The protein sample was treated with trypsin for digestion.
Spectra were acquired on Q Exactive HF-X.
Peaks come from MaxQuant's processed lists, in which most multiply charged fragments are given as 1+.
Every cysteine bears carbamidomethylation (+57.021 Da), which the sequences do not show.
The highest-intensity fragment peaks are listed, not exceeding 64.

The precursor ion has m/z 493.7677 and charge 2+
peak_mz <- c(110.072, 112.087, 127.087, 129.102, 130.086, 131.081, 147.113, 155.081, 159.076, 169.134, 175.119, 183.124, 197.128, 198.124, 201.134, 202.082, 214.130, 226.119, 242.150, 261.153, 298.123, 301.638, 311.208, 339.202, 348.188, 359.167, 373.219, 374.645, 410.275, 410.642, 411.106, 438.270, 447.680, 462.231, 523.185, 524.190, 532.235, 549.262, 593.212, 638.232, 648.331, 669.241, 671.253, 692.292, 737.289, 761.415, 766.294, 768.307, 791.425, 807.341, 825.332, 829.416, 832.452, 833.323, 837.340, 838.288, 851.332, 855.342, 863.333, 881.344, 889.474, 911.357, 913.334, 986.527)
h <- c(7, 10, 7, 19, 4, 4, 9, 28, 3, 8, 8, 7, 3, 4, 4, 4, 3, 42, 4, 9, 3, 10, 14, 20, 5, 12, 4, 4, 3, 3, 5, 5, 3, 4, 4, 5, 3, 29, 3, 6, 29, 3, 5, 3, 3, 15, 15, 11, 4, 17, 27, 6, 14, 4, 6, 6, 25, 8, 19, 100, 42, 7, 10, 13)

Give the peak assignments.
889.47	y9
226.12	b3
549.26	y5
648.33	y6
155.08	b2
339.20	b4
129.10	y1-H2O
761.42	y7
311.21	a4
832.45	y8
986.53	precursor
147.11	y1
261.15	y2
127.09	a2
348.19	y3
438.27	b5
462.23	y4
198.12	a3
130.09	y1-NH3
242.15	int(GAL)
410.28	a5
532.24	y5-NH3

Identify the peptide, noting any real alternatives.
PGALVSNSNK
Chance of being right: 99%
Lower-ranked matches: none

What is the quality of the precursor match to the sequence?
The theoretical value, m/z 493.7669, yields a relative error of +1.6 ppm.

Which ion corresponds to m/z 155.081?
The peak at m/z 155.081 is b2: the first 2 residues (PG), charge 1+.

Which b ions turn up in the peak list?
b2, b3, b4 and b5.

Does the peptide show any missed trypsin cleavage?
The peptide contains none.